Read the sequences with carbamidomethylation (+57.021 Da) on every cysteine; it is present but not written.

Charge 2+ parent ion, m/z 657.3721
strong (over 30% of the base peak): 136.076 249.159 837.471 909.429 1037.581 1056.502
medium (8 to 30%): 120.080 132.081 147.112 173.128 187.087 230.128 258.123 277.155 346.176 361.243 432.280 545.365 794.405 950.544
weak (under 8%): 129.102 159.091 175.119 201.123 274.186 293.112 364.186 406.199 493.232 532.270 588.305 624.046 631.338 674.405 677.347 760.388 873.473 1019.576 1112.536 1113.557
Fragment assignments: y1 +K 147.11 | y3 +TL 361.24 | y4 +A 432.28 | y5 +L 545.37 | y6 +E 674.41 | y7 +Y 837.47 | y8 +I 950.54 | y9 +S 1037.58 | b2 +YI 277.16 | b3 +S 364.19 | y1-H2O 129.10 | y9-H2O 1019.58 | b3-H2O 346.18 | a2 249.16 | int. IS-CO 173.13 | int. IS 201.12 | int. YE 293.11 | int. IYE 406.20 | imm(Y) 136.08
Top candidate: YISIYELATLK
Chance of being right: 0.99
Molecular formula: C63H100N12O18
Calculated mass: 1312.7279 Da
Mass error: +1.4 ppm
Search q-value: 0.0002
From protein: AT22944p (tous, Q8IHA3)
Protein positions: 98-108
Probable co-eluting peptide: AWFDYVEEVR [z=2] - y1 175.12 | b2 258.12 | y2 274.19 | y4 532.27 | y5 631.34 | y6 794.41 | y7 909.43 | y8 1056.50

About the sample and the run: The sample material stems from Drosophila melanogaster. Conditions of this sample: strain: w1118; material: sperm from seminal vesicles; time: 7 days old; medium: cornmeal medium. Cleavage enzyme: trypsin. Source instrument: Q Exactive.